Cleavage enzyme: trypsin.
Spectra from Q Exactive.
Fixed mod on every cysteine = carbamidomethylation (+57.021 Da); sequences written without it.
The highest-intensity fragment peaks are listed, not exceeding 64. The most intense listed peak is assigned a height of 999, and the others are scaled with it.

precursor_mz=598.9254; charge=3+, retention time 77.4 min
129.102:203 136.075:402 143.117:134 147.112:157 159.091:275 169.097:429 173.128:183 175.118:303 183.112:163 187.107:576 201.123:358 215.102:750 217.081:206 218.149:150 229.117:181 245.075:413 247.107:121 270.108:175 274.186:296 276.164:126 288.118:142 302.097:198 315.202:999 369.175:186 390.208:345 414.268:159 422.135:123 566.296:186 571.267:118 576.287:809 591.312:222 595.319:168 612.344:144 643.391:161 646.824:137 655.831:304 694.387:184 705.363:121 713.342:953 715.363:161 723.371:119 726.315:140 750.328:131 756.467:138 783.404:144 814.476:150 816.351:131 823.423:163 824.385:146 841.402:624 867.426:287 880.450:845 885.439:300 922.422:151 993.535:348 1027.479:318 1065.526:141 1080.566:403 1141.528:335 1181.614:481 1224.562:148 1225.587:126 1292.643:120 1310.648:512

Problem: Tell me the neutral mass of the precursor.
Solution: Take the m/z, subtract 1.00728, multiply what remains by 3, and you get 1793.754 Da.

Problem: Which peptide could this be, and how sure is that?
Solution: VDEYM(ox)NWQHWNTR (confident)

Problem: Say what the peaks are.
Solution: imm(Y) 136.08 | imm(W) 159.09 | y1+ 175.12 | a2+ 187.11 | b2+ 215.10 | y2+ 276.16 | y3+ 390.21 | y8++ 571.27 | y4+ 576.29 | y5+ 713.34 | y10++ 726.32 | y6+ 841.40 | y7+ 1027.48 | y8+ 1141.53 | y9-CH4SO+ 1224.56
Probably mixed in: VDATVETSLGEKYEVR, charge 3, m/z 599.31; its peaks: y2+ 274.19 | y5+ 694.39 | y6+ 823.42 | y7+ 880.45 | y8+ 993.54 | y9+ 1080.57 | y10+ 1181.61 | y11+ 1310.65